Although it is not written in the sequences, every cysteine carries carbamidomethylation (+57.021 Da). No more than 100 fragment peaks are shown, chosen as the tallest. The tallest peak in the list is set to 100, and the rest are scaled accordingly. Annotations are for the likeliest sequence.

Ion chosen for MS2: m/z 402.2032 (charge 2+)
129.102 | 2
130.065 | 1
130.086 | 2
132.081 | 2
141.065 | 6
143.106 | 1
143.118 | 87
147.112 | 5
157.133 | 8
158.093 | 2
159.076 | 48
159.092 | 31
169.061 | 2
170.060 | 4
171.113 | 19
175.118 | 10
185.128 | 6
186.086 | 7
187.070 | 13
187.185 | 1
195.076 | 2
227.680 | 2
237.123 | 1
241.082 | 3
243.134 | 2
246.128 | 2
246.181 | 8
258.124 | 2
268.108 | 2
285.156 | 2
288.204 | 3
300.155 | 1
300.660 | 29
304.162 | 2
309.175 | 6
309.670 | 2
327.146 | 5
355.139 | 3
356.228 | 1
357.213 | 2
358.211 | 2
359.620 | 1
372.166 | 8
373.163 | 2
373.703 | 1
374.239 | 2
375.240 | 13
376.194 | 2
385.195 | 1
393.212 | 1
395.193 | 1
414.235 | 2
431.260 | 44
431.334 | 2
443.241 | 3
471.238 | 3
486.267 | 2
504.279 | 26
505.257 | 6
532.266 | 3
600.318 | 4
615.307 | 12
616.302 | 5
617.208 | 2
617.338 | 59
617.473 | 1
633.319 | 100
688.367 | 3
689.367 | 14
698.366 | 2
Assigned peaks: y1 +K 147.112, y2 +V 246.181, y3 +Q 374.239, y4 +G 431.260, y5 +W 617.338, y5^2 309.175, y6 +A 688.367, b2 +DA 187.070, y1-H2O 129.102, y1-NH3 130.086, y3-H2O 356.228, y3-NH3 357.213, y4-NH3 414.235, y5-NH3 600.318, y5-NH3^2 300.660, b2-H2O 169.061, b3-H2O 355.139, a2 159.076, internal-GQV 285.156, internal-WGQ 372.166, immonium W 159.092
Top candidate: DAWGQVK
Certainty: 99%
Theoretical neutral mass: 802.3974 Da
Share of listed intensity explained: 41%
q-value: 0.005
Species: Homo sapiens
Measured neutral mass: 802.392 Da

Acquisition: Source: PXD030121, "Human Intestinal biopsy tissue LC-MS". Material from Homo sapiens was analysed. Conditions of this sample: material: colon biopsy tissue; clinical group: severe ulcerative colitis; treatment: none (no infliximab history). Digestion: trypsin. Instrument used: Orbitrap Exploris 480. Fragmentation used: HCD.